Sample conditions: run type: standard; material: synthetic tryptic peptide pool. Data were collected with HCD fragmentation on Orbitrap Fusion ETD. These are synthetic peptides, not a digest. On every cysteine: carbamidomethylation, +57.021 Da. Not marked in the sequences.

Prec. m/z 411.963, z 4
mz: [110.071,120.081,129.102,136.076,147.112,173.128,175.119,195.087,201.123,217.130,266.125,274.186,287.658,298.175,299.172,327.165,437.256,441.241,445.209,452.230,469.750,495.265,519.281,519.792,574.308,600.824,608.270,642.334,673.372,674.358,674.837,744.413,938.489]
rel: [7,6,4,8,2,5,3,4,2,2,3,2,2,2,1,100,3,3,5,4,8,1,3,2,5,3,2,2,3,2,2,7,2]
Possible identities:
* PSLM[Oxidation]YVGHAVHYVR (0.99)
Monoisotopic mass: 1643.8242 Da
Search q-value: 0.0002
Neutral mass: 1643.823 Da
Residues whose order the peaks leave open: P1-L3
Assigned peaks: 469.750 -> y8++ | 136.076 -> immonium Y | 110.071 -> immonium H | 744.413 -> y6 | 445.209 -> b4 | 574.308 -> y4 | 673.372 -> y5 | 441.241 -> y7++ | 175.119 -> y1 | 519.281 -> y9++ | 437.256 -> y3 | 266.125 -> int. GHA | 600.824 -> y10++ | 608.270 -> b5 | 287.658 -> y4++ | 298.175 -> b3 | 938.489 -> y8 | 274.186 -> y2